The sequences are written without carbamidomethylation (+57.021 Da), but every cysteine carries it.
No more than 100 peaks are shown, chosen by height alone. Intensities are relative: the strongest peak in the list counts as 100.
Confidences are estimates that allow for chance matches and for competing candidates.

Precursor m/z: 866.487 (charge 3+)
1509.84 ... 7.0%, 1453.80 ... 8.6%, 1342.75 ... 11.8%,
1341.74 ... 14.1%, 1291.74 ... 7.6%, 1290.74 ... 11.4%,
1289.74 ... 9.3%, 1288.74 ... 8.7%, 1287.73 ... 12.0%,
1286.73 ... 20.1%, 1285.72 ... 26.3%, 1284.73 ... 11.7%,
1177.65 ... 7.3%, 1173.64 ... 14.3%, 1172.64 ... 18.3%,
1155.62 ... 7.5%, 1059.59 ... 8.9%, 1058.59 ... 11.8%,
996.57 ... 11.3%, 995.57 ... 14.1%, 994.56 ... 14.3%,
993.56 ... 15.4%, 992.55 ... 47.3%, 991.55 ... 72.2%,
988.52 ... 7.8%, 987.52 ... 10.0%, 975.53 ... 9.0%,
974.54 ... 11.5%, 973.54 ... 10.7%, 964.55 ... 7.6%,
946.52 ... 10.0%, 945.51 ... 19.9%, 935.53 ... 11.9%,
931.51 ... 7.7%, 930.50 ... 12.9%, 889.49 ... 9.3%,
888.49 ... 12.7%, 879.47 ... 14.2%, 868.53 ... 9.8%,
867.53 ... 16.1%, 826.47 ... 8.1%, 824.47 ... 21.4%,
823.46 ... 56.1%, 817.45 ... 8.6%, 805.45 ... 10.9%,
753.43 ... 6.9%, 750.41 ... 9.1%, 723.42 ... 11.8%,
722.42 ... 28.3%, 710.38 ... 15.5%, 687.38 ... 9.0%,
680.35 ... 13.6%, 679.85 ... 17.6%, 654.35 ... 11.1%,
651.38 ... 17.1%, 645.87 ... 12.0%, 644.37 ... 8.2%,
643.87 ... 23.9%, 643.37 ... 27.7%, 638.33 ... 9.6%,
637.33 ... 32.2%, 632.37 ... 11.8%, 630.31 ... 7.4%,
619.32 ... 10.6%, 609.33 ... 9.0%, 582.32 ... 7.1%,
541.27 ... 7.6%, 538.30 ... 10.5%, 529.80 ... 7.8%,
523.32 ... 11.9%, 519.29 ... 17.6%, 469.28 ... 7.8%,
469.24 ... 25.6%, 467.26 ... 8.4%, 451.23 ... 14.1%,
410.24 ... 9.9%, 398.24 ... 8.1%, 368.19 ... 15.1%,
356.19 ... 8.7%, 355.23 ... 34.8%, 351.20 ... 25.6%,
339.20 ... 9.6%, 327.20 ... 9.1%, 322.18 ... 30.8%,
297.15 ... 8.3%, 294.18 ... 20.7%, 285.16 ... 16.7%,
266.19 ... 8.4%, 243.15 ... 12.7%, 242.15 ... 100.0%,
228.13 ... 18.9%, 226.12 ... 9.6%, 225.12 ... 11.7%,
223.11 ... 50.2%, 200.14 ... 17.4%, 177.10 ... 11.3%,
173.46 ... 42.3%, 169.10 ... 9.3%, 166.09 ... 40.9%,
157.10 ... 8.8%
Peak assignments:
  166.09 y1
  223.11 y2
  225.12 b2-NH3
  226.12 int PAG
  242.15 b2
  243.15 b2 isotope
  285.16 int GIN
  294.18 int PPV
  297.15 int PAGA
  322.18 y3
  327.20 int NIV
  339.20 int QIP
  351.20 int PPVG
  355.23 b3
  356.19 int AGIN
  368.19 int PAGAA
  398.24 int GINI
  410.24 int QIPA
  467.26 int PALGQ
  469.24 int PAGAAT
  519.29 int PAPPVG
  523.32 b5
  538.30 int PALGQA
  651.38 b7
  722.42 b8
  723.42 b8 isotope
  805.45 b9-H2O
  823.46 b9
  824.47 b9 isotope
  973.54 b11-H2O
  974.54 b11-H2O isotope
  991.55 b11
  992.55 b11 isotope
  993.56 b11 2nd isotope
  994.56 b11 3rd isotope
  1284.73 b14
  1341.74 b15
  1342.75 b15 isotope
  1509.84 b17
Suggested sequence: LQIPAGAATPAPPVGPALGQAGINIVGF
Confidence in the match: confident, 99%
Not ruled out: none
Mods: none; Elemental formula: C120H193N31O33; Explained intensity: 53%; Bonds covered: 13 of 27; Precursor neutral mass: 2596.439 Da; Peptide ends: one end was not made by the enzyme; Residues the ladder does not order: L1-Q2, P4-A5, G6-A7, P10-A11, P12-V14, P16-A17, L18-I25

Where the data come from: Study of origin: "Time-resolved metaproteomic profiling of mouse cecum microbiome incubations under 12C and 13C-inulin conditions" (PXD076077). The digest was prepared with trypsin. Fragmentation: HCD; instrument: Orbitrap Fusion.